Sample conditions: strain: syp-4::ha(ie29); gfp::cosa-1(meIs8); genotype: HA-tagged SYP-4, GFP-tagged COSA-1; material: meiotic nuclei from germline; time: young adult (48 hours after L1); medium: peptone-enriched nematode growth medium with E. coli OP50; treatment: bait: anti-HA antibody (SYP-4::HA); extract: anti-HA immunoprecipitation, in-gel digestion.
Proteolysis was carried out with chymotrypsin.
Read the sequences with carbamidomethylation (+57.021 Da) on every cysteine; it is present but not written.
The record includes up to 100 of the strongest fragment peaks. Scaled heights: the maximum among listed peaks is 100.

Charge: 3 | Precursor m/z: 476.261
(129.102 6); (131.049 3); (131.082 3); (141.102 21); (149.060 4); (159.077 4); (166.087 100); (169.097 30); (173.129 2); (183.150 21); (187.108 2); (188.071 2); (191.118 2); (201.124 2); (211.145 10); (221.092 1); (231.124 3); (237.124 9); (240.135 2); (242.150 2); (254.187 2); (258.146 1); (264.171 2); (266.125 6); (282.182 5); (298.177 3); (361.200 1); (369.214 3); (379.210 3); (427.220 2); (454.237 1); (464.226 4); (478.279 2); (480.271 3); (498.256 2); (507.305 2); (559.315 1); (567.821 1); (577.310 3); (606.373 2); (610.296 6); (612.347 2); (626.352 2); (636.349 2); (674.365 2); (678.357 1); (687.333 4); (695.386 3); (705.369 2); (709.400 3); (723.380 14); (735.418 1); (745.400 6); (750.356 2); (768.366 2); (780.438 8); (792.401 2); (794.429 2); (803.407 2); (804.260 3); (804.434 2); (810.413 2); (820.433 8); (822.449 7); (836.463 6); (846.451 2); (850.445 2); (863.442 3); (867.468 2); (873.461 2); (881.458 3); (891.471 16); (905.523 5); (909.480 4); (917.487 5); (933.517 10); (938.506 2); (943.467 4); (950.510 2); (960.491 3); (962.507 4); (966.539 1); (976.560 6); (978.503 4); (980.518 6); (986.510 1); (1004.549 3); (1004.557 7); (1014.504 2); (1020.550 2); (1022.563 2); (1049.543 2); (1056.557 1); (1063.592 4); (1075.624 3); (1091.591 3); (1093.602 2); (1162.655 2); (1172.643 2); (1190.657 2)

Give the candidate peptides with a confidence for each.
APISEKHQLVSAF (99%)

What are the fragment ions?
166.09 y1, 169.10 b2, 183.15 int. PI-CO, 141.10 a2, 891.47 b8, 211.15 int. PI, 237.12 y2, 976.56 a9, 745.40 b7-H2O, 266.13 int. HQ, 282.18 b3, 159.08 int. SA, 298.18 int. PIS, 131.08 int. SA-CO, 1004.55 b9, 379.21 int. HQL, 369.21 b4, 873.46 b8-H2O, 478.28 int. HQLV, 264.17 b3-H2O, 201.12 int. IS, 1190.66 b11, 187.11 int. VS, 240.14 int. EK-H2O, 242.15 int. QL, 1162.66 a11, 507.31 int. KHQL, 427.22 int. PISE, 626.35 b6, 1172.64 b11-H2O, 498.26 b5, 173.13 int. IS-CO, 254.19 a3, 258.15 int. EK